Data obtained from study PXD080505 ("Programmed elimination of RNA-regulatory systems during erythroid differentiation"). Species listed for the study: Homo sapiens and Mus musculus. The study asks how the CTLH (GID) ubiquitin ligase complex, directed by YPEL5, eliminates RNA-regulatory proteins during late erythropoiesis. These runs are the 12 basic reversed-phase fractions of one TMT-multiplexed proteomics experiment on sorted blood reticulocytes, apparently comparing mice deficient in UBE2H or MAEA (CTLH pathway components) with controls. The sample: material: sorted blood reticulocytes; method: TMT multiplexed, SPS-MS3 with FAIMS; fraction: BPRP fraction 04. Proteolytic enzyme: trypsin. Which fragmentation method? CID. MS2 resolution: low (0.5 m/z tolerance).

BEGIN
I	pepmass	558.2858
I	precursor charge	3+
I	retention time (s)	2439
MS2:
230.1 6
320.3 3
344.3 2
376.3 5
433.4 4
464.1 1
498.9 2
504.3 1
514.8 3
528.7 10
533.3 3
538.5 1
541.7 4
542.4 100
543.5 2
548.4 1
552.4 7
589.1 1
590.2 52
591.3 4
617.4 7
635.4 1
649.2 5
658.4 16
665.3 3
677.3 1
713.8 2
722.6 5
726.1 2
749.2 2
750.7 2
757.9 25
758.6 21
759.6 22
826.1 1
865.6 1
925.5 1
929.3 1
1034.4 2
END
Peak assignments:
376.3  y1
617.4  y3
433.4  y5++
498.9  y6++
542.4  y7++
665.3  y9++
590.2  b3
528.7  b7++
533.3  y7-H2O++
552.4  precursor-H2O+++
591.3  b3 13C
Sequence: (+229.16)-NMDSMPELQK(+229.16) and a sodium ion in place of a proton (+21.982 Da), position not fixed by the fragments (confidence 90%)
Precursor neutral mass: 1671.836 Da